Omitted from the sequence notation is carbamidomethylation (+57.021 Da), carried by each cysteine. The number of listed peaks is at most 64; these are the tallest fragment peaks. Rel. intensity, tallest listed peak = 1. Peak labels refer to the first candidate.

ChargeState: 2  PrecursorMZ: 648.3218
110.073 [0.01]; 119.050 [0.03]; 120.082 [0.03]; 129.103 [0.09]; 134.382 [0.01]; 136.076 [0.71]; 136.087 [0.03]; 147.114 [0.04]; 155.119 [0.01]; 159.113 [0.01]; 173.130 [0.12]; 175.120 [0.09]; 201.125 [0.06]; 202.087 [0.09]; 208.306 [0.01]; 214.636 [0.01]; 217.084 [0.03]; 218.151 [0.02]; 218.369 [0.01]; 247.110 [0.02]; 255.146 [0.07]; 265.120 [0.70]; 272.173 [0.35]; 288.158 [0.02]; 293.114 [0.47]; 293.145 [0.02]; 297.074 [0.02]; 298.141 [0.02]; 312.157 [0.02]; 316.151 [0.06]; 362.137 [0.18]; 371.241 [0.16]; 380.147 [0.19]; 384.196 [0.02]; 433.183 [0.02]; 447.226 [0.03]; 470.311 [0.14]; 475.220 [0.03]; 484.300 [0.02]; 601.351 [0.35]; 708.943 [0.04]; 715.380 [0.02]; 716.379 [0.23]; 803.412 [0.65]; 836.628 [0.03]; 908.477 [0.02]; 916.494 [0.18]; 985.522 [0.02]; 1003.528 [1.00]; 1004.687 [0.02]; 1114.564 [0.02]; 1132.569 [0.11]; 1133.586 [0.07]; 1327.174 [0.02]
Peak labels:
175.120 y1 +R
272.173 y2 +P
371.241 y3 +V
470.311 y4 +V
601.351 y5 +M
716.379 y6 +D
803.412 y7 +S
916.494 y8 +L
1003.528 y9 +S
1132.569 y10 +E
293.114 b2 +YE
380.147 b3 +S
255.146 y2-NH3
985.522 y9-H2O
1114.564 y10-H2O
362.137 b3-H2O
475.220 b4-H2O
265.120 a2
173.130 internal SL-CO
201.125 internal SL
217.084 internal ES
288.158 internal SLS
298.141 internal LSD-H2O
316.151 internal LSD
136.076 imm. Y
Proposed peptide: YESLSDMVVPR
P(correct): 0.99
Other candidates: none in contention
Modifications: none | Chemical formula: C56H90N14O19S | Theoretical neutral mass: 1294.6227 Da | Mass error: +4.9 ppm | Explained intensity: 88% | Bond coverage: 10 of 10 | Source protein: V-type proton ATPase subunit C 2 (ATP6V1C2, Q8NEY4)

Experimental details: organism=Homo sapiens. MS/MS fragmentation: HCD.